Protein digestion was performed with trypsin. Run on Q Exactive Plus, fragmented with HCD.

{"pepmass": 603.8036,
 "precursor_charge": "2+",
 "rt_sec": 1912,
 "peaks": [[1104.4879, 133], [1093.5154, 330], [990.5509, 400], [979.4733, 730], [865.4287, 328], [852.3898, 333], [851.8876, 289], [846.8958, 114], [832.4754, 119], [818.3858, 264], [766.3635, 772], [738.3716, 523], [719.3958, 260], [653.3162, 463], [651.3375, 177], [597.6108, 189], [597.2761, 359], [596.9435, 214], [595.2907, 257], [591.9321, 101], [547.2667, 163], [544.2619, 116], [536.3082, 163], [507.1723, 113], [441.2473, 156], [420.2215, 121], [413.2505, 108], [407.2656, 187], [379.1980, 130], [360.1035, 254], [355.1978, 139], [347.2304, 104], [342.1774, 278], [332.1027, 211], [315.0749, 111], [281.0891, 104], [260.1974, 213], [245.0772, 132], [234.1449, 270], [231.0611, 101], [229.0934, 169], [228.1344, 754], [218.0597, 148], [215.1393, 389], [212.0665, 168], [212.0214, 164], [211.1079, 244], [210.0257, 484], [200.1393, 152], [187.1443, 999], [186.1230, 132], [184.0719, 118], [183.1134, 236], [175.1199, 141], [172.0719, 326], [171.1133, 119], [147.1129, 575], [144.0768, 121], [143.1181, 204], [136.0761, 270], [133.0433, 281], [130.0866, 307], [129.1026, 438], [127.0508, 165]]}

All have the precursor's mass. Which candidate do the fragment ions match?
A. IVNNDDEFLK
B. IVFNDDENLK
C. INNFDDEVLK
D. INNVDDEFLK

(D)

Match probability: 99%
Identified fragments: y1-H2O at 129.10; y1-NH3 at 130.09; y1 at 147.11; a2 at 200.14; b2-NH3 at 211.11; b2 at 228.13; y2 at 260.20; b3 at 342.18; int DDE at 360.10; y3 at 407.27; a4 at 413.25; b4 at 441.25; int DDEF at 507.17; y4 at 536.31; y9++ at 547.27; prec-NH3++ at 595.29; y5 at 651.34; y6 at 766.36; y7 at 865.43; y8 at 979.47; y9 at 1093.52